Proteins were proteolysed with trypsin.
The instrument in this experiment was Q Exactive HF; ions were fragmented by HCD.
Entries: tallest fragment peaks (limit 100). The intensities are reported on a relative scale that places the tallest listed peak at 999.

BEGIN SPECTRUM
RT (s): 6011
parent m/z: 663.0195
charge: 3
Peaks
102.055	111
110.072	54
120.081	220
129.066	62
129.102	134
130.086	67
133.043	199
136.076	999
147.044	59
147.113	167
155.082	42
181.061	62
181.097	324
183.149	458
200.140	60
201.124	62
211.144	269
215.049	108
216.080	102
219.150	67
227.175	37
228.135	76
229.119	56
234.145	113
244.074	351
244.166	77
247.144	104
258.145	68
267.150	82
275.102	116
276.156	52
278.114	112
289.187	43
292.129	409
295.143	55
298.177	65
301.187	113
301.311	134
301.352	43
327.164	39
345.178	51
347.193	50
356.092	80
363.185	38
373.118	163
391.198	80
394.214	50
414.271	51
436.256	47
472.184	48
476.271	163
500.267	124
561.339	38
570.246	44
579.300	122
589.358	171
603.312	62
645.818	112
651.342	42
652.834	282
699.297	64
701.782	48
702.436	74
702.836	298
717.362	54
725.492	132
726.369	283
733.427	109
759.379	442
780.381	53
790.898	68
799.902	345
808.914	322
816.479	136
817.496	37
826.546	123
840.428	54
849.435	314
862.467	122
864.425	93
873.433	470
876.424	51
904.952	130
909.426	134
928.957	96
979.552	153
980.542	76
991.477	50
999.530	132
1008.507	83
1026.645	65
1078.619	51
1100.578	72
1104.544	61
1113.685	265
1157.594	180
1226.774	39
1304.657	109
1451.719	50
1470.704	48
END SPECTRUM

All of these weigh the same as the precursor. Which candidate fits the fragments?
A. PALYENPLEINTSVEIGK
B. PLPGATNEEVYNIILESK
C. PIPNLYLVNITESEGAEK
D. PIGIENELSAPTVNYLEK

PLPGATNEEVYNIILESK, option B. The matched b and y ions number 1 for A, 16 for B, 5 for C and 3 for D.

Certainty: 0.99
Peak annotations: 147.113 y(1) | 234.145 y(2) | 363.185 y(3) | 476.271 y(4) | 589.358 y(5) | 702.436 y(6) | 816.479 y(7) | 979.552 y(8) | 1078.619 y(9) | 840.428 y(15) 2+ | 211.144 b(2) | 436.256 b(5) | 651.342 b(7) | 780.381 b(8) | 909.426 b(9) | 1008.507 b(10) | 129.102 y(1)-H2O | 130.086 y(1)-NH3 | 345.178 y(3)-H2O | 717.362 y(12)-NH3 2+ | 991.477 b(10)-NH3 | 183.149 a(2) | 327.164 int(PGAT) | 391.198 int(YNI) | 102.055 immonium E | 136.076 immonium Y